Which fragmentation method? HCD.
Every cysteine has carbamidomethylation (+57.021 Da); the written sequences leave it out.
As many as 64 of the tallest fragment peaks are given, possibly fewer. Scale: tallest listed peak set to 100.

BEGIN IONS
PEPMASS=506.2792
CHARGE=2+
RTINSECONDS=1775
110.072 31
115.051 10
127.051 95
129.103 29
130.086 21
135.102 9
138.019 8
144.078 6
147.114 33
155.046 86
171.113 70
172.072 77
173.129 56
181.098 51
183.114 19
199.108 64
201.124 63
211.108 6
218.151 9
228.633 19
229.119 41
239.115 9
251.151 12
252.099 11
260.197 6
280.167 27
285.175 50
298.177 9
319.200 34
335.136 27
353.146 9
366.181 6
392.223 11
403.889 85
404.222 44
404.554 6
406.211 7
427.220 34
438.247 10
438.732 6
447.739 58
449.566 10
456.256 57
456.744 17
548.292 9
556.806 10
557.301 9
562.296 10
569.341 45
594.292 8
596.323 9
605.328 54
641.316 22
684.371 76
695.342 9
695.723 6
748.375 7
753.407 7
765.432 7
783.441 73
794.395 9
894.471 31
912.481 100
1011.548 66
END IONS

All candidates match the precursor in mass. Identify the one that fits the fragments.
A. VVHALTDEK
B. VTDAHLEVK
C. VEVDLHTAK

Answer: C

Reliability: 99%
Assigned peaks:
y8: 912.481
y6: 684.371
y7: 783.441
parent: 1011.548
a2: 201.124
y8-H2O^2+: 447.739
y4: 456.256
y5^2+: 285.175
y5: 569.341
b2: 229.119
y3: 319.200
y1: 147.114
immonium H: 110.072
y8-H2O: 894.471
y1-H2O: 129.103
y1-NH3: 130.086
y4^2+: 228.633
y8^2+: 456.744
internal LH: 251.151
y7^2+: 392.223
y4-H2O: 438.247
y2: 218.151
internal HT: 239.115
y7-H2O: 765.432
b2-H2O: 211.108
internal DLH: 366.181